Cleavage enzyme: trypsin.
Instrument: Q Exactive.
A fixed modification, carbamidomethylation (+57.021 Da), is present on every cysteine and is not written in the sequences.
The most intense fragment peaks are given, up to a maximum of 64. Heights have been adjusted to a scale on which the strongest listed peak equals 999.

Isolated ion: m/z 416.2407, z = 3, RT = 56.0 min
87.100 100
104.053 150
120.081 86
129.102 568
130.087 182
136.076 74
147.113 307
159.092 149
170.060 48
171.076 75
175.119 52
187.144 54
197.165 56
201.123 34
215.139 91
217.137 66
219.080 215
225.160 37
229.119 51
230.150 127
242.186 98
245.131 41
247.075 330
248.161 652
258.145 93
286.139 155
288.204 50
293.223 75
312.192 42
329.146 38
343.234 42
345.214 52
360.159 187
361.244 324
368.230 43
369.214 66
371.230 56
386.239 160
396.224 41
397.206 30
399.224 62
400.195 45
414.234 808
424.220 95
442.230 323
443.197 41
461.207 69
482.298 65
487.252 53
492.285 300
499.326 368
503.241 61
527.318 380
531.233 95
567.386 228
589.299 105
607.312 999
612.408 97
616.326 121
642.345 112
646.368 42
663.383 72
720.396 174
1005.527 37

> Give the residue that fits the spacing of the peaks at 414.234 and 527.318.
Subtraction gives 113.084, which matches the residue mass of leucine or isoleucine (L/I) (113.084).

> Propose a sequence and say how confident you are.
IKN[Deamidated]GLIDMLTK, 0.95

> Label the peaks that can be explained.
104.053 imm M, 129.102 y1-18, 130.087 y1-17, 147.113 y1, 187.144 internal-LT-28, 201.123 internal-ID-28, 215.139 internal-LT, 217.137 internal-ML-28, 219.080 internal-DM-28, 225.160 b2-17, 229.119 internal-ID, 230.150 y2-18, 242.186 b2, 245.131 internal-ML, 247.075 internal-DM, 248.161 y2, 286.139 internal-N[Deamidated]GL, 312.192 b6-17(2+), 343.234 y3-18, 360.159 internal-IDM, 361.244 y3, 369.214 b7-18(2+), 386.239 a4, 396.224 b4-18, 397.206 b4-17, 399.224 internal-N[Deamidated]GLI, 414.234 b4, 461.207 internal-DMLT, 492.285 y4, 499.326 a5, 527.318 b5, 589.299 y5-18, 607.312 y5, 720.396 y6, 1005.527 y9

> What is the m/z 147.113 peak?
m/z 147.113: y1, the last residue (K), charge 1+.

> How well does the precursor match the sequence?
Against the calculated m/z of 416.2407, the error is 0.0 ppm.

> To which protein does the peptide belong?
Asparagine--tRNA ligase (asnS, A0AAE6M6Y3, Treponema phagedenis), residues 299 to 309.

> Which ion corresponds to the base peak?
The ion y5 accounts for m/z 607.312: the last 5 residues (DMLTK), charge 1+.